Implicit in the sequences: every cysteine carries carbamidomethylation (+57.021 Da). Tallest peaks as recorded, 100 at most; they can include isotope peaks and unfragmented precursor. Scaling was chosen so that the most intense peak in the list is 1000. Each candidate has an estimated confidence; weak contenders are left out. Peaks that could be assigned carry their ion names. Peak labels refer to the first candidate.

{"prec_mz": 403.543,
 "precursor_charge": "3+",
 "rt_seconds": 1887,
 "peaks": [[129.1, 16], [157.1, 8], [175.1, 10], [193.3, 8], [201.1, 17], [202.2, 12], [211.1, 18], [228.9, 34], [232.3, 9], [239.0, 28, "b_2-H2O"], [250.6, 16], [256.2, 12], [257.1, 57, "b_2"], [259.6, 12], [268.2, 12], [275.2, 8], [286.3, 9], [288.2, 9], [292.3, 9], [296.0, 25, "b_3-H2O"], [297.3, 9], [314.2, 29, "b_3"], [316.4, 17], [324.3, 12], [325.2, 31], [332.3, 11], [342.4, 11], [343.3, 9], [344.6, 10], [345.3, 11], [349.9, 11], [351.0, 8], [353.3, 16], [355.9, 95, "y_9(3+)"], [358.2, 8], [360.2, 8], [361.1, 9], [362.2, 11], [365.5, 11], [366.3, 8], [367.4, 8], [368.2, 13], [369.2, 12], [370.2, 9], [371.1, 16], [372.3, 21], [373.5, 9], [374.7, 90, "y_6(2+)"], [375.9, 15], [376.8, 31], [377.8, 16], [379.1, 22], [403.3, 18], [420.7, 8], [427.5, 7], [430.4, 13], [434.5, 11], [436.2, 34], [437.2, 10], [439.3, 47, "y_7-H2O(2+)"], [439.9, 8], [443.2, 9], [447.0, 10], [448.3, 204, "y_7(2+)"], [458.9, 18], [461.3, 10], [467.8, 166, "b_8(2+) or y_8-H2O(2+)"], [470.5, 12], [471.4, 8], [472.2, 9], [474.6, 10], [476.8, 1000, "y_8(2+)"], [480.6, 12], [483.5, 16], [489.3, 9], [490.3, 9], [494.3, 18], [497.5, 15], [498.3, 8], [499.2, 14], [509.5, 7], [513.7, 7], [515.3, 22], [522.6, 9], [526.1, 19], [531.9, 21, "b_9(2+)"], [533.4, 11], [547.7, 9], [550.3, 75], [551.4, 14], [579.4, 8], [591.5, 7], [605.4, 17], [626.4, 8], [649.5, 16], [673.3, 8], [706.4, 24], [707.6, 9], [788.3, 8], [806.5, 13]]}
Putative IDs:
1) (+27.99)-DLGFTEDKKK | 85%
Modifications: formylation on the N-terminus; Calculated monoisotopic mass: 1207.6085 Da; Matched intensity: 60%; Bond coverage: 5 of 9; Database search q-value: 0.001; Measured neutral mass: 1207.607 Da

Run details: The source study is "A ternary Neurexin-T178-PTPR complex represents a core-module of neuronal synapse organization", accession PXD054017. Species in the dataset: Mus musculus and Rattus norvegicus. Sample details: material: brain membrane fraction; treatment: affinity purification with anti-RTN4R; method: Orbitrap Elite, CID top10. Proteolysis: trypsin. Fragment m/z values are accurate only to about 0.5.